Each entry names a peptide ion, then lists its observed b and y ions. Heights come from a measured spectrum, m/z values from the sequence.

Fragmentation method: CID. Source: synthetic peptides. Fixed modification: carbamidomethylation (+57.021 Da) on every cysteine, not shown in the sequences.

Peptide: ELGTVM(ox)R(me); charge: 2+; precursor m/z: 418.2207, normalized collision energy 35
189.13 23 y1
243.13 13 b2
268.65 5 y4^2
297.16 48 y5^2
300.16 3 b3
336.17 100 y2
353.70 6 y6^2
401.20 67 b4
435.24 81 y3
500.27 3 b5
536.29 7 y4
593.31 36 y5
647.31 2 b6

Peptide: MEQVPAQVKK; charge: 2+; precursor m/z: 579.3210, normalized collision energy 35
261.09 7 b2
275.21 3 y2
335.72 2 y6^2
374.28 2 y3
385.25 2 y7^2
389.15 32 b3
449.28 13 y8^2
488.22 20 b4
502.33 1 y4
506.27 1 b9^2
513.80 7 y9^2
573.37 2 y5
670.42 100 y6
769.49 21 y7
784.37 2 b7
883.43 8 b8
897.55 15 y8
1011.53 3 b9
1026.59 3 y9

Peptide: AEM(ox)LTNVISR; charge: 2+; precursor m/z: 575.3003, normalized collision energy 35
175.12 3 y1
201.09 4 b2
262.15 33 y2
348.12 22 b3
375.24 45 y3
461.21 15 b4
474.30 16 y4
475.26 100 y8^2
539.78 7 y9^2
562.25 23 b5
588.35 42 y5
676.30 8 b6
689.39 60 y6
775.37 27 b7
802.48 47 y7
888.45 29 b8
949.51 25 y8
975.48 8 b9

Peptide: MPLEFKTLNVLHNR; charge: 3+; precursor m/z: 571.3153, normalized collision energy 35
175.12 3 y1
213.61 2 y3^2
229.10 3 b2
270.16 2 y4^2
289.16 3 y2
342.18 5 b3
373.70 2 b6^2
376.71 9 y6^2
426.22 15 y3
433.25 4 y7^2
471.23 10 b4
480.76 1 b8^2
483.78 4 y8^2
537.79 3 b9^2
539.30 21 y4
547.83 7 y9^2
587.32 5 b10^2
618.30 3 b5
621.36 22 y10^2
638.37 5 y5
643.86 4 b11^2
685.88 14 y11^2
712.39 5 b12^2
742.42 54 y12^2
746.39 3 b6
752.42 6 y6
769.41 3 b13^2
790.95 100 y13^2
865.50 1 y7
960.52 1 b8
966.55 2 y8

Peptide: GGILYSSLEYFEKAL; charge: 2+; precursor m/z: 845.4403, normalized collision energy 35
331.23 12 y3
341.22 8 b4
460.28 11 y4
504.28 17 b5
506.77 3 y8^2
550.29 3 y9^2
591.31 8 b6
593.80 2 y10^2
607.34 21 y5
675.33 23 y11^2
678.35 12 b7
731.88 12 y12^2
744.37 24 b13^2
770.41 50 y6
779.89 100 b14^2
788.42 21 y13^2
791.43 17 b8
816.93 30 y14^2
899.45 20 y7
920.47 20 b9
1012.53 11 y8
1083.54 30 b10
1099.57 15 y9
1186.60 29 y10
1230.60 26 b11
1349.66 12 y11
1359.65 48 b12
1462.75 3 y12
1487.74 17 b13
1558.78 3 b14